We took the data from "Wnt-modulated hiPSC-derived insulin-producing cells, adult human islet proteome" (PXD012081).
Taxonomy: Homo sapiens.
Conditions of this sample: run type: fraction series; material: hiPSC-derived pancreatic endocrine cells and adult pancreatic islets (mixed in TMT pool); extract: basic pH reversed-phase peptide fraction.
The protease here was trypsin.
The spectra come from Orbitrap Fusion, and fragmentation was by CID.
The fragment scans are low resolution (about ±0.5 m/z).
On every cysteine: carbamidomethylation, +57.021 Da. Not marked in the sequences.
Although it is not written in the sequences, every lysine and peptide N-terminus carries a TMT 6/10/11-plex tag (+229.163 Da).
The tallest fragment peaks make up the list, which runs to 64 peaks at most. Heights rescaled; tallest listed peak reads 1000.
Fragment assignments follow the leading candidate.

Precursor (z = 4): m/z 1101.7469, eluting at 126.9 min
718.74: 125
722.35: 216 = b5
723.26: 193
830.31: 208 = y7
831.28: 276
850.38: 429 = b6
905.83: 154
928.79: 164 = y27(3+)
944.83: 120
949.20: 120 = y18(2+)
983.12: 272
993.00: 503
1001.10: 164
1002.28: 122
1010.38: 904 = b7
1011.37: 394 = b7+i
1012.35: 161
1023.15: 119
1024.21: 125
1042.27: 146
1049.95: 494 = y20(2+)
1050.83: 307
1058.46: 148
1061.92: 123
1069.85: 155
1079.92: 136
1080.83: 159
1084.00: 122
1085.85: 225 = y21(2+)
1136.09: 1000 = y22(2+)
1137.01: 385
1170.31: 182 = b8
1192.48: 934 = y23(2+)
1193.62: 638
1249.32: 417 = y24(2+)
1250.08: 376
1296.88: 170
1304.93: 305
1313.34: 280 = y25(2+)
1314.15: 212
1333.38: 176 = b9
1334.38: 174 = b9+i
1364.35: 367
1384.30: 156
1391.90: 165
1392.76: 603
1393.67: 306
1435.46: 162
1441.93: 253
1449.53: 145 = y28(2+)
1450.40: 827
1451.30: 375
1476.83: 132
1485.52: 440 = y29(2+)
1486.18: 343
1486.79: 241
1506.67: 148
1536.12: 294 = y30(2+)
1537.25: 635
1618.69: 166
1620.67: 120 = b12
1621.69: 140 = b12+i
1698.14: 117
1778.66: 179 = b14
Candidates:
* YGSGQQCCYTADGTQLLTADSSGGSTPDRGHDWGAPPFR as its M+1 isotope (0.65)
* YGSGQQCCYTADGTQ[Deamidated]LLTADSSGGSTPDRGHDWGAPPFR (0.20)
* anything else (0.15)
The extra dalton could be deamidation or an isotope peak.
Measured neutral mass: 4402.958 Da (M+1 peak)